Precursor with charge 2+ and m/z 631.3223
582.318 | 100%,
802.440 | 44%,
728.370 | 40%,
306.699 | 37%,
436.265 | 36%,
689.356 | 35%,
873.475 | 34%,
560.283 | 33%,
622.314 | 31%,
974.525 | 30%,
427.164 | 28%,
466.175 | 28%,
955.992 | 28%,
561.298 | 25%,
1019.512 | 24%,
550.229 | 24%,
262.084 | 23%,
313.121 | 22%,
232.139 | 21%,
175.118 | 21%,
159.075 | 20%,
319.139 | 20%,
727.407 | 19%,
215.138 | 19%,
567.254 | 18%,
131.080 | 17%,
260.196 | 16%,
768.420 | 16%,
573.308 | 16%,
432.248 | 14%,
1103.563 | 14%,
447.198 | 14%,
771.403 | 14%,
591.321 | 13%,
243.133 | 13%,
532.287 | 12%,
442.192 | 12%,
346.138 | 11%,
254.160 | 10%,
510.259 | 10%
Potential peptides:
1. SAETALQTLN(deam)GR, probability 0.95
Formula: C51H88N16O21
Calculated mass: 1260.6310 Da
Precursor mass error: -0.8 ppm
Intensity explained: 32%
Measured neutral mass: 1260.630 Da
Annotation: 175.118 -> y1 +R, 232.139 -> y2 +G, 561.298 -> y5 +TLN(deam), 689.356 -> y6 +Q, 802.440 -> y7 +L, 873.475 -> y8 +A, 974.525 -> y9 +T, 1103.563 -> y10 +E, 159.075 -> b2 +SA, 442.192 -> b5-H2O, 131.080 -> a2, 622.314 -> parent-H2O^2+

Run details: Organisms in this study: Yarrowia lipolytica and Rhodotorula toruloides. Proteolysis was carried out with trypsin. Fragmentation was done with HCD.